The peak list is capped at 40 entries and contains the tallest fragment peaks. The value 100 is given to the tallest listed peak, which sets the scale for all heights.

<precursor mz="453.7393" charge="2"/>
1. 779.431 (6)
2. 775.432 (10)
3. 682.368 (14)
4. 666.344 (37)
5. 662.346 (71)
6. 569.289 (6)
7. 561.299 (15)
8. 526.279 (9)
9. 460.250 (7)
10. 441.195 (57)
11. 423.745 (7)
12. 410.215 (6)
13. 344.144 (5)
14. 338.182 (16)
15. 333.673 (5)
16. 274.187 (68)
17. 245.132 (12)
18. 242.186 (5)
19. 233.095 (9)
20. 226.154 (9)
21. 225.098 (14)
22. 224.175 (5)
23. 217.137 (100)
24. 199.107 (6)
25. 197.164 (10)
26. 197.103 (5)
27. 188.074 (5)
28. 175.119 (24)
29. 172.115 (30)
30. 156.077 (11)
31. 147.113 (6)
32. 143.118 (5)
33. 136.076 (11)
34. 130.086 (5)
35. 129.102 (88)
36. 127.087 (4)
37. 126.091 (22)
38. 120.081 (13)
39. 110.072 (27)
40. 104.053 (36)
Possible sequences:
  MITTADVR (prob. 99%)
Precursor mass error: -0.0 ppm
Cleavages seen: 6 of 7
From protein: Transaldolase 2 (tal2, Q9XAC0)
Residues whose order the peaks leave open: A5-D6
Annotated peaks: 104.053 M immonium, 175.119 y_1, 217.137 a_2, 245.132 b_2, 274.187 y_2, 460.250 y_4, 561.299 y_5, 662.346 y_6, 775.432 y_7

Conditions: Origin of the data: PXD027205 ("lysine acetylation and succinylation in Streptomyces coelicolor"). Species: Streptomyces coelicolor. Sample details: strain: M145; material: mycelium cells; medium: TSB with 50 mM glucose; time: log phase, 2 days. Proteins were proteolysed with trypsin. Fragmentation by HCD; spectra measured on Q Exactive HF-X.